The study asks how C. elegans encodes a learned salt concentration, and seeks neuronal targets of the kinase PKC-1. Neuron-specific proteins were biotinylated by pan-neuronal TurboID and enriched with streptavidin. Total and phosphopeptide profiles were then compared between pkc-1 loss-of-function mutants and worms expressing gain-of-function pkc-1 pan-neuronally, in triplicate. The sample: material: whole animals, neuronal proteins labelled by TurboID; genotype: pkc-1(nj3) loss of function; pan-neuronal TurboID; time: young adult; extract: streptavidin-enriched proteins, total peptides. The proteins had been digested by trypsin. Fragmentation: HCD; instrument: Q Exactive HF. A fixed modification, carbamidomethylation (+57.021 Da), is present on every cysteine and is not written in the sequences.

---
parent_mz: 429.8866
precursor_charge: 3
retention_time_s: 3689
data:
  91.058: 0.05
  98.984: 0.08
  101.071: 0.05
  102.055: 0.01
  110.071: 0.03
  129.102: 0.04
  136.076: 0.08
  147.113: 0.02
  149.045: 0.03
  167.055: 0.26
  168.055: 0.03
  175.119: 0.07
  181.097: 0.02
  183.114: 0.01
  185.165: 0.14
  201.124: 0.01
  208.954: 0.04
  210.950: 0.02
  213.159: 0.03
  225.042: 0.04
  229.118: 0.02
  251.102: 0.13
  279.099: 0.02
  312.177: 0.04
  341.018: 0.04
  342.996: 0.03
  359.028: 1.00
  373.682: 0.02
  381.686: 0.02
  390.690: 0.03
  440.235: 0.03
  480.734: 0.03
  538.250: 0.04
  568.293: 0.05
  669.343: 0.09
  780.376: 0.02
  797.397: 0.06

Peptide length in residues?
Residues: 10.

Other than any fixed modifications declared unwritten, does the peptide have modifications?
No reportable modification.

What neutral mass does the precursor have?
The neutral mass is 1286.638 Da, from (m/z − 1.00728) × 3.

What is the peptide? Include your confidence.
VLDYQTQQHR (confident)

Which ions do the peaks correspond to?
175.12: y1, 312.18: y2, 440.24: y3, 568.29: y4, 669.34: y5, 797.40: y6, 480.73: y7 2+, 538.25: y8 2+, 213.16: b2, 780.38: y6-NH3, 390.69: y6-NH3 2+, 185.17: a2, 101.07: imm. Q, 110.07: imm. H, 136.08: imm. Y

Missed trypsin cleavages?
None.

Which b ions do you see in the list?
b2.

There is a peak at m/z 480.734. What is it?
m/z 480.734 is labelled y7 2+, which refers to the last 7 residues (YQTQQHR), charge 2+.